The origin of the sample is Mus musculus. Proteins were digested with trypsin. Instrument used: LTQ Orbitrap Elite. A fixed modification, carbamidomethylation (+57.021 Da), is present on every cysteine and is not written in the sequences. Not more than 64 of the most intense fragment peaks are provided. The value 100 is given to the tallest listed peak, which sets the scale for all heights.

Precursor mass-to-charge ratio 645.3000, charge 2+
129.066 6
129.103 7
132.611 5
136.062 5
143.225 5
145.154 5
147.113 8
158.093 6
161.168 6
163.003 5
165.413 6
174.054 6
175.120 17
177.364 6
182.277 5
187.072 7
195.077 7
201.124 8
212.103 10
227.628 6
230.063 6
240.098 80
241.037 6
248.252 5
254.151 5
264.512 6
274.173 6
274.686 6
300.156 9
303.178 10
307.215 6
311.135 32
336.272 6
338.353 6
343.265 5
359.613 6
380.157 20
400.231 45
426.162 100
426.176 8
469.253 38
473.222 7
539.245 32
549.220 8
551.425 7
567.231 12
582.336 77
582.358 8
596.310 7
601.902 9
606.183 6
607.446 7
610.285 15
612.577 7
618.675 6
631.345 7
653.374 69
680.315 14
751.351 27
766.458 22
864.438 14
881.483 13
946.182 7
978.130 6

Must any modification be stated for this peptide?
Yes, the following: cyclisation to pyroglutamate on the N-terminus and phosphorylation on S8.

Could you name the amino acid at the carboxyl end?
R (arginine).

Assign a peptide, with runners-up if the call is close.
[-17.0265]-QQADLALS[+79.9663]PQR
Match probability: 99%

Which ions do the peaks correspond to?
175.12 [y1], 303.18 [y2], 400.23 [y3], 567.23 [y4], 680.32 [y5], 751.35 [y6], 864.44 [y7], 240.10 [b2], 311.14 [b3], 426.16 [b4], 539.25 [b5], 610.29 [b6], 158.09 [y1-17], 469.25 [y4-98], 549.22 [y4-18], 582.34 [y5-98], 653.37 [y6-98], 766.46 [y7-98], 881.48 [y8-98], 212.10 [a2], 596.31 [parent-98^2+], 187.07 [AD internal], 300.16 [ADL internal]

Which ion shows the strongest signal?
Peak at m/z 426.162, assigned b4: the first 4 residues (QQAD), charge 1+.